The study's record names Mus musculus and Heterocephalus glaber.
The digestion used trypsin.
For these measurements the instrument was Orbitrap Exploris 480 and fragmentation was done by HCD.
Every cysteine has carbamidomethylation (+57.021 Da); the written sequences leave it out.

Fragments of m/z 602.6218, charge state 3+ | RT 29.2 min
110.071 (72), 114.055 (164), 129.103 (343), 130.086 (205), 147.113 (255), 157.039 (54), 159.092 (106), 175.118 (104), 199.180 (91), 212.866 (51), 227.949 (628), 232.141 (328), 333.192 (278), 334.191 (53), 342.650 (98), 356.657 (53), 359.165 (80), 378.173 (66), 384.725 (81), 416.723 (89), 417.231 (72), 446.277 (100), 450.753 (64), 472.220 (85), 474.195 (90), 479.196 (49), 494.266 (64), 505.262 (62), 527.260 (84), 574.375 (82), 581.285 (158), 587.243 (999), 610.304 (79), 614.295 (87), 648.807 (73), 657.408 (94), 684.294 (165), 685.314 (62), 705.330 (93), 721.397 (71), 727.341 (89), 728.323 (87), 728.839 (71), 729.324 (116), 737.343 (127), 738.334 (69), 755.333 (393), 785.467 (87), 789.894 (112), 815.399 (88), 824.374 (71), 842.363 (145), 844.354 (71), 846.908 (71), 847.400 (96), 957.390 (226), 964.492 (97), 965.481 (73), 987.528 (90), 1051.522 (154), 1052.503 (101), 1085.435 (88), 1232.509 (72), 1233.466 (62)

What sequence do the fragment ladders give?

A neutral mass of 1804.844 Da follows from the precursor at m/z 602.6218 with charge 3+.

In the y series, reading runs from the C-terminus and begins at water plus a proton (19.018):
y1 147.113: +128.095 = K
y2 333.192: +186.079 = W
y3 446.277: +113.085 = L/I
y4 574.375: +128.098 = K
y5 721.397: +147.022 = M(+15.99)
y7 964.492: +243.095 = maybe D + Q, or E + N, or G + W; order not shown
y8 1051.522: +87.030 = S
Step from the last y ion to MH+: 754.33 = a gap, not read here

Series: b; read from: N-terminus; start: a proton (1.007):
b1 114.055: +113.048 = A with the terminal +42.01
b? 472.220: +358.165 = a gap, not read here
b? 587.243: +115.023 = D
b? 684.294: +97.051 = P
b? 755.333: +71.039 = A
b? 842.363: +87.030 = S
b? 957.390: +115.027 = D
b? 1085.435: +128.045 = Q

That gives [Acetyl]-A[gap 358.165]DPASDQM[Oxidation]KLWK; these steps do not settle the rest. Any L could be I.

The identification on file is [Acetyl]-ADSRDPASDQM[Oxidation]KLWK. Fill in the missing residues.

DSR accounts for the 358.165 gap (calc. 358.160).
Peptide mass: 1804.841 Da (calculated).

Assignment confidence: firm
Explained peaks: b5 = 587.243; b7 = 755.333; y1-H2O = 129.103; y2 = 333.192; y1 = 147.113; b9 = 957.390; y1-NH3 = 130.086; b6 = 684.294; b1 = 114.055; p-CH4SO(3+) = 581.285; y8 = 1051.522; b8 = 842.363; b13(2+) = 737.343; imm(W) = 159.092; y3 = 446.277; b6(2+) = 342.650; y7 = 964.492; y5-CH4SO = 657.408; y8-CH4SO = 987.528; int. DSRD = 474.195; a7 = 727.341; y6-NH3(2+) = 416.723; b10 = 1085.435; y6-CH4SO = 785.467; b13-H2O(2+) = 728.323; b4 = 472.220; y4 = 574.375; int. DSR = 359.165; y10(2+) = 610.304; y5 = 721.397; y14(2+) = 846.908; b7(2+) = 378.173; b9(2+) = 479.196